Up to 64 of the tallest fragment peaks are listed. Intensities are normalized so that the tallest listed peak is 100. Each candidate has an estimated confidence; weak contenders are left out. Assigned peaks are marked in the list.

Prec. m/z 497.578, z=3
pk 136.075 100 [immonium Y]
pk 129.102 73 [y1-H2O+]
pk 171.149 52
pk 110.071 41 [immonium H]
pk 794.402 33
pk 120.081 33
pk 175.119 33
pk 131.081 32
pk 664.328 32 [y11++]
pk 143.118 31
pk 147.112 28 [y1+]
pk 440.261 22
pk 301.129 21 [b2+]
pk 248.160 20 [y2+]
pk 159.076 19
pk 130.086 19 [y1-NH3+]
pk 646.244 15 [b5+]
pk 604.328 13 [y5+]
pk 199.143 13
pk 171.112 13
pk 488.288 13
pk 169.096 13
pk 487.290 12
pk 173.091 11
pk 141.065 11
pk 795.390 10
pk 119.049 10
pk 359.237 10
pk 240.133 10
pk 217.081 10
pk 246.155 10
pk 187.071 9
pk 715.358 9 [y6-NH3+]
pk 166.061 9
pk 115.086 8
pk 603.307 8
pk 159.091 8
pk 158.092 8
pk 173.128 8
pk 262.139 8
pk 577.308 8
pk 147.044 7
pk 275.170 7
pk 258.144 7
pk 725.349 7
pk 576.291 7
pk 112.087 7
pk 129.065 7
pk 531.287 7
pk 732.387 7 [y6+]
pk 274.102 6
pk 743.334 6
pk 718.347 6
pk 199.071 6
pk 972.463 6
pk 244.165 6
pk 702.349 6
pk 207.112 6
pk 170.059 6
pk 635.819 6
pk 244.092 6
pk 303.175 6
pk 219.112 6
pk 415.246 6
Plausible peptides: {"YHSEEIQNEITK": "90%"}
Modified residues: none
Explained intensity: 38%
Organism: Phaeocystis antarctica
Residues whose order the peaks leave open: S3-E5, N8-I10

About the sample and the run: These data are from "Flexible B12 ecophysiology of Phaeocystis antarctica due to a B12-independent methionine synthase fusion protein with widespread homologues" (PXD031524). The sample under study is from Phaeocystis antarctica. The protease used was trypsin. These spectra were measured on Q Exactive.